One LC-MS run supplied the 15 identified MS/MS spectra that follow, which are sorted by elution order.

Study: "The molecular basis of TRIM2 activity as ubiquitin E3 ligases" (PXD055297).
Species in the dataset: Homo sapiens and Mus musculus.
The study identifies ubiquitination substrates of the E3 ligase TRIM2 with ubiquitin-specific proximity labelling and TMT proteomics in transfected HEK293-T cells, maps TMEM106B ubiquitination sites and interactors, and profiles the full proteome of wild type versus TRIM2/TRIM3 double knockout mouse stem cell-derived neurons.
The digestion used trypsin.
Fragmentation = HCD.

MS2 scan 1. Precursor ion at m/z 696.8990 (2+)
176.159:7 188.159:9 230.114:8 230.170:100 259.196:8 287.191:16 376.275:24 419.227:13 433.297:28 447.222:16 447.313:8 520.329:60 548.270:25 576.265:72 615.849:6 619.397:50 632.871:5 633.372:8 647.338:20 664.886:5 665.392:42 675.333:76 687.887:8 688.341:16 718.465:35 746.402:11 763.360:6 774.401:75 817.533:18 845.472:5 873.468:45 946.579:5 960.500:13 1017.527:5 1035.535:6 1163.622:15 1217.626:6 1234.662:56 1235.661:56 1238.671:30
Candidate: (tmt)-GC(cam)EVVVSGK(tmt)
Posterior probability: 0.99
Elemental formula: C54[13C]8H107N13[15N]2O18S; Theoretical neutral mass: 1391.7848 Da; Cleavages seen: 8 of 8
Annotation: 376.275 is y1; 433.297 is y2; 520.329 is y3; 619.397 is y4; 718.465 is y5; 817.533 is y6; 946.579 is y7; 287.191 is b1; 447.222 is b2; 576.265 is b3; 675.333 is b4; 774.401 is b5; 873.468 is b6; 960.500 is b7; 1017.527 is b8; 259.196 is a1; 419.227 is a2; 548.270 is a3; 647.338 is a4; 746.402 is a5; 845.472 is a6; 687.887 is precursor-H2O++; 230.170 is whole tag

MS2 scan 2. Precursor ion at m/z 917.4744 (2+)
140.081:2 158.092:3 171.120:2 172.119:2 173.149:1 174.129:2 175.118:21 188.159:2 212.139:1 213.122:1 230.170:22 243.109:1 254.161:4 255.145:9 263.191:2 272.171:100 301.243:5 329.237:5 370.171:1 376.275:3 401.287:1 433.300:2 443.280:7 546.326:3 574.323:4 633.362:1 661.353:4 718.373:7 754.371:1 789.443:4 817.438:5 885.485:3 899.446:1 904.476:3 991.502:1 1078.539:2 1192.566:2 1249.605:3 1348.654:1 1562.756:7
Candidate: (tmt)-VNMSGVSSSNGVVDPR
Posterior probability: 0.90
Elemental formula: C72[13C]4H129N22[15N]O27S; Theoretical neutral mass: 1832.9254 Da; Cleavages seen: 14 of 15
Annotation: 175.118 is y1; 272.171 is y2; 329.237 is b1; 443.280 is b2; 574.323 is b3; 661.353 is b4; 718.373 is b5; 817.438 is b6; 904.476 is b7; 991.502 is b8; 1078.539 is b9; 1192.566 is b10; 1249.605 is b11; 1348.654 is b12; 1562.756 is b14; 158.092 is y1-NH3; 254.161 is y2-H2O; 255.145 is y2-NH3; 370.171 is y3-NH3; 301.243 is a1; 546.326 is a3; 789.443 is a6; 230.170 is whole tag

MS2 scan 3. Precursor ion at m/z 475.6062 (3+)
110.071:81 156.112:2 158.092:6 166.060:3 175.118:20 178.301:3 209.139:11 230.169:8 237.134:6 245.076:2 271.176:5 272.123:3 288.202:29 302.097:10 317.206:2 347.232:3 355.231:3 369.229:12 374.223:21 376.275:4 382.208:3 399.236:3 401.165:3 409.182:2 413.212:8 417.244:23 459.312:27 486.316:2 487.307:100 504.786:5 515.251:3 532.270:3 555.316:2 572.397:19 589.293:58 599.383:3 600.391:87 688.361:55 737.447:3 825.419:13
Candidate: (tmt)-SGLIHVGDELR
Posterior probability: 0.99
Elemental formula: C59[13C]4H106N17[15N]O19; Theoretical neutral mass: 1423.7986 Da; Cleavages seen: 9 of 10
Annotation: 175.118 is y1; 288.202 is y2; 417.244 is y3; 532.270 is y4; 589.293 is y5; 688.361 is y6; 825.419 is y7; 413.212 is y7++; 374.223 is b2; 487.307 is b3; 600.391 is b4; 737.447 is b5; 369.229 is b5++; 504.786 is b8++; 158.092 is y1-NH3; 271.176 is y2-NH3; 399.236 is y3-H2O; 459.312 is a3; 572.397 is a4; 209.139 is internal-HV-CO; 237.134 is internal-HV; 245.076 is internal-DE; 272.123 is internal-VGD; 302.097 is internal-GDE; 401.165 is internal-VGDE; 409.182 is internal-HVGD; 110.071 is H immonium; 230.169 is whole tag

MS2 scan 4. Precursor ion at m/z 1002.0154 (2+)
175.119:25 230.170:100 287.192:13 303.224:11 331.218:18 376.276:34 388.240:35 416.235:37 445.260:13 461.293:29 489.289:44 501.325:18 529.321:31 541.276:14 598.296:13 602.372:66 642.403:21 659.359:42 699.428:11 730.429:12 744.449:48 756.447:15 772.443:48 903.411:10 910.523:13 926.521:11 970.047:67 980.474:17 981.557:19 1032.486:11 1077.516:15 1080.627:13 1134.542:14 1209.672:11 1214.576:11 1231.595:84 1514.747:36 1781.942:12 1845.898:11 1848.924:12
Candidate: (tmt)-TGTP(ox)GLPGPPGPMGPPGDR
Posterior probability: 0.99
Elemental formula: C84[13C]4H140N23[15N]O27S; Theoretical neutral mass: 2002.0145 Da; Cleavages seen: 11 of 18
Annotation: 175.119 is y1; 541.276 is y5; 598.296 is y6; 980.474 is y10; 1077.516 is y11; 1134.542 is y12; 1231.595 is y13; 1514.747 is y16; 331.218 is b1; 388.240 is b2; 489.289 is b3; 659.359 is b5; 772.443 is b6; 926.521 is b8; 1214.576 is y13-NH3; 303.224 is a1; 461.293 is a3; 744.449 is a6; 230.170 is whole tag

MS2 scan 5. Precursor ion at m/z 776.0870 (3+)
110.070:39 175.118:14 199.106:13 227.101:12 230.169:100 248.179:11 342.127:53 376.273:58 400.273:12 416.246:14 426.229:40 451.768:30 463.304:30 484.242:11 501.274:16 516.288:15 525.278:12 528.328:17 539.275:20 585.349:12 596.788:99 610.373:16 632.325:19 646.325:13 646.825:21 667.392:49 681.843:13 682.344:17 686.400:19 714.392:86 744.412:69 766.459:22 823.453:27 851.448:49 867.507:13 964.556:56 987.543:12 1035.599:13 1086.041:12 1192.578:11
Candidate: (tmt)-GIQGEHPEDVAPTVGFSK(tmt)
Posterior probability: 0.99
Elemental formula: C98[13C]8H166N24[15N]2O32; Theoretical neutral mass: 2325.2371 Da; Cleavages seen: 15 of 17; Source protein: ADP-ribosylation factor-like protein 13B (Arl13b, Q640N2); Protein positions: 40-57
Annotation: 376.273 is y1; 463.304 is y2; 610.373 is y3; 667.392 is y4; 766.459 is y5; 867.507 is y6; 964.556 is y7; 1035.599 is y8; 400.273 is b2; 528.328 is b3; 585.349 is b4; 714.392 is b5; 851.448 is b6; 426.229 is b6++; 539.275 is b8++; 1192.578 is b9; 596.788 is b9++; 646.325 is b10++; 681.843 is b11++; 686.400 is a5; 823.453 is a6; 199.106 is internal-PT; 227.101 is internal-PE; 342.127 is internal-PED; 110.070 is H immonium; 230.169 is whole tag; 646.825 is b10++ isotope; 682.344 is b11++ isotope

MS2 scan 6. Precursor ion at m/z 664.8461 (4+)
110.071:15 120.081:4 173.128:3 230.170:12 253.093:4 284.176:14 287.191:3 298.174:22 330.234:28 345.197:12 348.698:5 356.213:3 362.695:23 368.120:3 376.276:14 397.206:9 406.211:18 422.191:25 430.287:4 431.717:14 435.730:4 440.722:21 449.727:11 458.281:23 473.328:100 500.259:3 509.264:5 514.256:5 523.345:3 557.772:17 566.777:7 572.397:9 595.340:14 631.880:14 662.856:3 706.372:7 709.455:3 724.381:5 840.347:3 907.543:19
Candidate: (tmt)-DLHESSFSLSGSQIDDHVPK(tmt)
Posterior probability: 0.99
Elemental formula: C110[13C]8H184N28[15N]2O39; Theoretical neutral mass: 2655.3546 Da; Cleavages seen: 13 of 19
Annotation: 376.276 is y1; 473.328 is y2; 572.397 is y3; 709.455 is y4; 662.856 is y10++; 706.372 is y11++; 345.197 is b1; 458.281 is b2; 595.340 is b3; 298.174 is b3++; 724.381 is b4; 362.695 is b4++; 406.211 is b5++; 449.727 is b6++; 566.777 is b8++; 397.206 is b5-H2O++; 440.722 is b6-H2O++; 514.256 is b7-H2O++; 557.772 is b8-H2O++; 430.287 is a2; 253.093 is internal-DH; 368.120 is internal-DDH; 110.071 is H immonium; 120.081 is F immonium; 230.170 is whole tag

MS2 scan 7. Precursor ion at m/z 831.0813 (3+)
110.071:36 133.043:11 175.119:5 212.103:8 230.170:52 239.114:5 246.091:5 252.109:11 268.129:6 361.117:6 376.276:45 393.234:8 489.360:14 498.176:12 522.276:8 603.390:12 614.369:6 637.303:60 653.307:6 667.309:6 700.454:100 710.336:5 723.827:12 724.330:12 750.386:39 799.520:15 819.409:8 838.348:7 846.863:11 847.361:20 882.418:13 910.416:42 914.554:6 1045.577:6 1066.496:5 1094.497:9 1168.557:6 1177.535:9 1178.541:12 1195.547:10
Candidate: (tmt)-YEDIC(cam)PSTHNMDVPNIK(tmt)
Posterior probability: 0.99
Elemental formula: C102[13C]8H173N25[15N]2O34S2; Theoretical neutral mass: 2490.2289 Da; Cleavages seen: 13 of 16
Annotation: 376.276 is y1; 489.360 is y2; 700.454 is y4; 799.520 is y5; 914.554 is y6; 393.234 is b1; 522.276 is b2; 637.303 is b3; 750.386 is b4; 910.416 is b5; 1094.497 is b7; 1195.547 is b8; 723.827 is b10++; 846.863 is b12++; 1177.535 is b8-H2O; 838.348 is b12-NH3++; 882.418 is a5; 212.103 is internal-PN; 239.114 is internal-TH; 246.091 is internal-NM; 252.109 is internal-HN; 361.117 is internal-NMD; 498.176 is internal-HNMD; 110.071 is H immonium; 133.043 is C(cam) immonium; 230.170 is whole tag; 724.330 is b10++ isotope; 847.361 is b12++ isotope; 1178.541 is b8-H2O isotope

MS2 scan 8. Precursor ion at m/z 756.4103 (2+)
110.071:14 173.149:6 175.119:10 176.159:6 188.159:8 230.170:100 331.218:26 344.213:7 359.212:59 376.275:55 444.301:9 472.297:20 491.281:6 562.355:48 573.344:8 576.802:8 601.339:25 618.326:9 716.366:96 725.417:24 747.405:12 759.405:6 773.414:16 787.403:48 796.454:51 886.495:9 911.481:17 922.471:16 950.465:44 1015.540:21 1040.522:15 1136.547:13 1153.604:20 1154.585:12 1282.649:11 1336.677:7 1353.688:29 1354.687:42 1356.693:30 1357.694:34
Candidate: (tmt)-ELEDAYWK(tmt)
Posterior probability: 0.99
Elemental formula: C65[13C]8H108N12[15N]2O20; Theoretical neutral mass: 1510.8073 Da; Cleavages seen: 7 of 7
Annotation: 376.275 is y1; 562.355 is y2; 725.417 is y3; 796.454 is y4; 911.481 is y5; 1040.522 is y6; 1153.604 is y7; 359.212 is b1; 472.297 is b2; 601.339 is b3; 716.366 is b4; 787.403 is b5; 950.465 is b6; 1136.547 is b7; 331.218 is a1; 444.301 is a2; 573.344 is a3; 759.405 is a5; 922.471 is a6; 747.405 is precursor-H2O++; 230.170 is whole tag

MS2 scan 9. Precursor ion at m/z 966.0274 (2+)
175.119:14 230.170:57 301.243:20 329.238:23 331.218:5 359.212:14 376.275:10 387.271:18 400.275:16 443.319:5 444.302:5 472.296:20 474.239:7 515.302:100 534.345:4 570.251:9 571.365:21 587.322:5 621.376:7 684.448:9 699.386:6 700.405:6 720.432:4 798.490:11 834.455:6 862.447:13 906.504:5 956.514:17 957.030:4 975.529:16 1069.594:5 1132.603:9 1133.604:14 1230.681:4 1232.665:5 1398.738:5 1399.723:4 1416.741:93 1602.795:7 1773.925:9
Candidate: (tmt)-VADPSYLPTQQDVLR
Posterior probability: 0.99
Elemental formula: C83[13C]4H140N21[15N]O27; Theoretical neutral mass: 1930.0363 Da; Cleavages seen: 8 of 14; Source protein: Guanine nucleotide-binding protein G(q) subunit alpha (Gnaq, P21279); Protein positions: 167-181
Annotation: 175.119 is y1; 387.271 is y3; 956.514 is y8; 1069.594 is y9; 1232.665 is y10; 1416.741 is y12; 1602.795 is y14; 329.238 is b1; 400.275 is b2; 515.302 is b3; 699.386 is b5; 862.447 is b6; 975.529 is b7; 1398.738 is y12-H2O; 1399.723 is y12-NH3; 301.243 is a1; 834.455 is a6; 570.251 is internal-PTQQD; 230.170 is whole tag

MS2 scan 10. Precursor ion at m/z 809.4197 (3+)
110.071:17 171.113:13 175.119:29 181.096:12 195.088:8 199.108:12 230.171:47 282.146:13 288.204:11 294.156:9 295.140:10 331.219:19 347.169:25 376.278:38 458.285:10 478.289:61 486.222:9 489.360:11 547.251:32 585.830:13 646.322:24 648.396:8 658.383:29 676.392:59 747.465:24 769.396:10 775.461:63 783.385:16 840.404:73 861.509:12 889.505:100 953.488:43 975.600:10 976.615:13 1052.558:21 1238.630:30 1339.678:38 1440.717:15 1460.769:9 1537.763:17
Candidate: (tmt)-TFPTVNPTTGEVIGHVAEGDR
Posterior probability: 0.99
Elemental formula: C103[13C]4H169N28[15N]O35; Theoretical neutral mass: 2425.2440 Da; Cleavages seen: 16 of 20
Annotation: 175.119 is y1; 347.169 is y3; 547.251 is y5; 646.322 is y6; 783.385 is y7; 840.404 is y8; 953.488 is y9; 1052.558 is y10; 1238.630 is y12; 1339.678 is y13; 1440.717 is y14; 1537.763 is y15; 769.396 is y15++; 331.219 is b1; 478.289 is b2; 676.392 is b4; 775.461 is b5; 889.505 is b6; 658.383 is b4-H2O; 648.396 is a4; 747.465 is a5; 861.509 is a6; 171.113 is internal-IG; 195.088 is internal-GH; 199.108 is internal-PT; 294.156 is internal-GHV; 486.222 is internal-PTTGE; 110.071 is H immonium; 230.171 is whole tag

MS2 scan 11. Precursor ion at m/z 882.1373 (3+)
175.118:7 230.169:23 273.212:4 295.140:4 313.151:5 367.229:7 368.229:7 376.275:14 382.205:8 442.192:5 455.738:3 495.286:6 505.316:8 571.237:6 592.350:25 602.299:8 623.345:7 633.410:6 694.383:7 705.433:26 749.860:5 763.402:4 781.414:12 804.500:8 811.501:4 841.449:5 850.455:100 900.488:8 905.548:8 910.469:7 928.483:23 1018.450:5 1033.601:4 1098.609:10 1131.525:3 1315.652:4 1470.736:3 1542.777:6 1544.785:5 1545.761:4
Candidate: (tmt)-HQQASFPSQEELQTVISEK(tmt)
Posterior probability: 0.99
Elemental formula: C110[13C]8H188N28[15N]2O38; Theoretical neutral mass: 2643.3910 Da; Cleavages seen: 14 of 18
Annotation: 376.275 is y1; 505.316 is y2; 592.350 is y3; 705.433 is y4; 804.500 is y5; 905.548 is y6; 1033.601 is y7; 367.229 is b1; 495.286 is b2; 623.345 is b3; 694.383 is b4; 781.414 is b5; 928.483 is b6; 749.860 is b11++; 850.455 is y13-NH3++; 763.402 is b5-H2O; 382.205 is b5-H2O++; 910.469 is b6-H2O; 455.738 is b6-H2O++; 900.488 is a6; 295.140 is internal-PSQ-H2O; 313.151 is internal-PSQ; 442.192 is internal-PSQE; 571.237 is internal-PSQEE; 230.169 is whole tag

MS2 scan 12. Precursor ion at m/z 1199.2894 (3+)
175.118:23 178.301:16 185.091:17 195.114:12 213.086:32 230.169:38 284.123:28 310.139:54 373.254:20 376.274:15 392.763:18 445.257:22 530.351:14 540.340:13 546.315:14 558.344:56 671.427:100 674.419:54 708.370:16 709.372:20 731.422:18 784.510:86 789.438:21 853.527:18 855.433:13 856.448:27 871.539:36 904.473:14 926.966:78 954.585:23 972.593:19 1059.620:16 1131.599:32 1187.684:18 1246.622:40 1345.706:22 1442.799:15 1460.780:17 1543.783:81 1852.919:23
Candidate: (tmt)-QSLILSTSQTTAPDAPPDPTVDQVDDTSIVVR
Posterior probability: 0.99
Elemental formula: C151[13C]4H256N39[15N]O57; Theoretical neutral mass: 3594.8468 Da; Cleavages seen: 18 of 31; Source protein: Fibronectin (Fn1, P11276); Protein positions: 798-829
Annotation: 175.118 is y1; 373.254 is y3; 674.419 is y6; 789.438 is y7; 904.473 is y8; 1131.599 is y10; 1246.622 is y11; 1345.706 is y12; 1543.783 is y14; 1852.919 is y17; 926.966 is y17++; 445.257 is b2; 558.344 is b3; 671.427 is b4; 784.510 is b5; 871.539 is b6; 972.593 is b7; 1059.620 is b8; 1187.684 is b9; 540.340 is b3-H2O; 853.527 is b6-H2O; 954.585 is b7-H2O; 1442.799 is b12-H2O; 530.351 is a3; 185.091 is internal-PD-CO; 213.086 is internal-PD; 284.123 is internal-APD; 310.139 is internal-PPD; 230.169 is whole tag

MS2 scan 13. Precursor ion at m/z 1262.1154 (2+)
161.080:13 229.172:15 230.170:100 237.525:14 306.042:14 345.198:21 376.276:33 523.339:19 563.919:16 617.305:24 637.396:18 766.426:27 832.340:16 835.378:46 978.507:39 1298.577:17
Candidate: (tmt)-DGTGGMSIYGETFPDENFK(tmt)
Posterior probability: 0.90
Elemental formula: C106[13C]8H169N23[15N]2O37S; Theoretical neutral mass: 2522.2041 Da; Cleavages seen: 8 of 18; Source protein: Peptidyl-prolyl cis-trans isomerase C (Ppic, P30412); Protein positions: 105-123
Annotation: 376.276 is y1; 523.339 is y2; 637.396 is y3; 766.426 is y4; 978.507 is y6; 345.198 is b1; 617.305 is b5; 835.378 is b7; 230.170 is whole tag

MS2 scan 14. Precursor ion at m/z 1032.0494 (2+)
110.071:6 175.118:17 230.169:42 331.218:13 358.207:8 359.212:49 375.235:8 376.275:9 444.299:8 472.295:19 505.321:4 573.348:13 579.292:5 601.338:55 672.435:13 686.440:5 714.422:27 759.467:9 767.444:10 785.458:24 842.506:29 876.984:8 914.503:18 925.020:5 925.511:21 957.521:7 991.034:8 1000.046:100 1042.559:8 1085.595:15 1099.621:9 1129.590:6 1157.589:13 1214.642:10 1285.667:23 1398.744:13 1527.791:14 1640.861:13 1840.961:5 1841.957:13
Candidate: (tmt)-EIEIAEQDM(ox)SALISLR
Posterior probability: 0.99
Elemental formula: C85[13C]4H152N21[15N]O31S; Theoretical neutral mass: 2062.0819 Da; Cleavages seen: 12 of 15; Source protein: S-adenosylhomocysteine hydrolase-like protein 1 (AHCYL1, O43865); Protein positions: 119-134
Annotation: 175.118 is y1; 375.235 is y3; 672.435 is y6; 759.467 is y7; 359.212 is b1; 472.295 is b2; 601.338 is b3; 714.422 is b4; 785.458 is b5; 914.503 is b6; 1042.559 is b7; 1157.589 is b8; 358.207 is y3-NH3; 842.506 is y8-CH4SO; 1085.595 is y10-CH4SO; 1214.642 is y11-CH4SO; 1285.667 is y12-CH4SO; 1527.791 is y14-CH4SO; 767.444 is b5-H2O; 331.218 is a1; 444.299 is a2; 573.348 is a3; 1129.590 is a8; 1000.046 is precursor-CH4SO++; 230.169 is whole tag

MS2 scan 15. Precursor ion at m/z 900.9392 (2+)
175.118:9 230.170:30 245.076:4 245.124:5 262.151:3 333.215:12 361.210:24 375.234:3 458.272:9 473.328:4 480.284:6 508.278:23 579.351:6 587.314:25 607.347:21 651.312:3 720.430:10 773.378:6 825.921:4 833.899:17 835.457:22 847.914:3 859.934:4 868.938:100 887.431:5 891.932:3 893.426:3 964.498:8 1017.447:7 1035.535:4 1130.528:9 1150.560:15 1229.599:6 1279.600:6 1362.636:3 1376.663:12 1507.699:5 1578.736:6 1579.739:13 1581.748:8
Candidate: (tmt)-MFVLDEADEM(ox)LSR
Posterior probability: 0.99
Elemental formula: C74[13C]4H126N17[15N]O26S2; Theoretical neutral mass: 1799.8637 Da; Cleavages seen: 12 of 12
Annotation: 175.118 is y1; 262.151 is y2; 375.234 is y3; 651.312 is y5; 361.210 is b1; 508.278 is b2; 607.347 is b3; 720.430 is b4; 835.457 is b5; 964.498 is b6; 1035.535 is b7; 1150.560 is b8; 1279.600 is b9; 245.124 is y2-NH3; 458.272 is y4-CH4SO; 587.314 is y5-CH4SO; 773.378 is y7-CH4SO; 1017.447 is y9-CH4SO; 1130.528 is y10-CH4SO; 1229.599 is y11-CH4SO; 1376.663 is y12-CH4SO; 1362.636 is b10-CH4SO; 333.215 is a1; 480.284 is a2; 579.351 is a3; 868.938 is precursor-CH4SO++; 891.932 is precursor-H2O++; 230.170 is whole tag